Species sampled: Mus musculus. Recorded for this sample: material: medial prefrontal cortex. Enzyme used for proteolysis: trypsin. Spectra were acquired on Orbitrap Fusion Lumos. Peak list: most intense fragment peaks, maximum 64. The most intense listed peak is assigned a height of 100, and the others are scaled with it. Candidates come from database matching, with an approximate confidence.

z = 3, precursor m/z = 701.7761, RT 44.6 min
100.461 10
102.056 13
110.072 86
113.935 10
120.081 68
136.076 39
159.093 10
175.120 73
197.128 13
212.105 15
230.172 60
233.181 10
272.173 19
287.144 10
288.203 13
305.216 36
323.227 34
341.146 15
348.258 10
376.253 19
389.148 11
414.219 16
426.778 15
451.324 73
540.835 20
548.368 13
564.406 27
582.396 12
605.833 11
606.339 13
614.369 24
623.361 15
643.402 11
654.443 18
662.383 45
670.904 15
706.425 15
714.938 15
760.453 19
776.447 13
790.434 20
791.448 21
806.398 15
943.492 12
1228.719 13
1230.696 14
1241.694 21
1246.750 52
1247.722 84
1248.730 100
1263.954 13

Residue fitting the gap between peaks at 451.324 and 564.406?
The peaks are 113.082 apart, matching leucine or isoleucine (L/I) with residue mass 113.084.

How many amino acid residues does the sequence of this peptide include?
Number of residues: 10.

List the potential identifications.
[TMTpro]-K[TMTpro]DVEFLAQLK[TMTpro] - high

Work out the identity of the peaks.
102.056 (imm. E), 120.081 (imm. F), 305.216 (cleaved tag), 426.778 (b2++), 451.324 (y1), 540.835 (b4++), 564.406 (y2), 614.369 (b5++), 670.904 (b6++), 706.425 (b7++)

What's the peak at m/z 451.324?
m/z 451.324 is y1: the last residue (K), charge 1+.